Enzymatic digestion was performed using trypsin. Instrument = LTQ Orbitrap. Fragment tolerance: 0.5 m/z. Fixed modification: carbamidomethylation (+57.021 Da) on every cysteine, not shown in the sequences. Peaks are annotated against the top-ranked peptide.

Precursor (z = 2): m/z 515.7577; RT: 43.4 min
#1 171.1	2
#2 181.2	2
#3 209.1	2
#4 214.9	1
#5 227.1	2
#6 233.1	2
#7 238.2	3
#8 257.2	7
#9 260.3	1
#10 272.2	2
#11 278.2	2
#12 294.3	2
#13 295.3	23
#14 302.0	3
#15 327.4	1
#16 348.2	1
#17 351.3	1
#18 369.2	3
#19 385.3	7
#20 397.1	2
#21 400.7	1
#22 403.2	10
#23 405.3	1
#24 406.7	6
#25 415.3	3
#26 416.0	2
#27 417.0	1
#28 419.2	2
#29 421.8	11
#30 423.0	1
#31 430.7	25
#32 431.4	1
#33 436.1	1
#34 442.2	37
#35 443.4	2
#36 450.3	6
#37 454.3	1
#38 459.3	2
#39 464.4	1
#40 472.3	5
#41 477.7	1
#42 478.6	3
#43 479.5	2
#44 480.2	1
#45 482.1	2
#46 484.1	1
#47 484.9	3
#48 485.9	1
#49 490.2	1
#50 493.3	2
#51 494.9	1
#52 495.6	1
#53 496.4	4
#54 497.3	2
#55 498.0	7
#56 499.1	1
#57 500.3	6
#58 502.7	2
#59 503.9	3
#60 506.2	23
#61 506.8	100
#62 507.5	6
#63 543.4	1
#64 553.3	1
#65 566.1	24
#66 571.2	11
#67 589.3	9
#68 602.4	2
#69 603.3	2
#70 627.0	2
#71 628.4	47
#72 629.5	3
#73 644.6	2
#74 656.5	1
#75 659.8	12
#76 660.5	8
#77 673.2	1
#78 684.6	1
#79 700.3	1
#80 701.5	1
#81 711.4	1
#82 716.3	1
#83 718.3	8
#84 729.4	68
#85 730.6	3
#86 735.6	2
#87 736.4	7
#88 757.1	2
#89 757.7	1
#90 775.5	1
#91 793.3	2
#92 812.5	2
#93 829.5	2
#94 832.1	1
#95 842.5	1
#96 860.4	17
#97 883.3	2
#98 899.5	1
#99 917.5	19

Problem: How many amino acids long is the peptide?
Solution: Length: 10 residues.

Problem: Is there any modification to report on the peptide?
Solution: Yes, namely a heavy SILAC label on R10.

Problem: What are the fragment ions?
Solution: y1+ (181.2), y2+ (238.2), y3+ (295.3), y4+ (442.2), y5++ (257.2), y6+ (628.4), y7+ (729.4), y8+ (860.4), y8++ (430.7), y9+ (917.5), b4+ (403.2), b6+ (589.3), b7+ (736.4), b8+ (793.3), y8-H2O++ (421.8), b4-H2O+ (385.3), b5-H2O+ (500.3), b6-H2O+ (571.2), b7-H2O+ (718.3), precursor-H2O++ (506.8), y4+ iso1 (443.4), y6+ iso1 (629.5), y7+ iso1 (730.6)

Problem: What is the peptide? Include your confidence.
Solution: LGMTDAFGGR(+6) 99%

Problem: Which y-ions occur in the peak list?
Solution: y1, y2, y3, y4, y5, y6, y7, y8 and y9.

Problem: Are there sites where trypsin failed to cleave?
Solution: Zero.

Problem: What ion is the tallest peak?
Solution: At m/z 506.8 the ion is precursor-H2O++, which denotes the whole peptide after loss of water.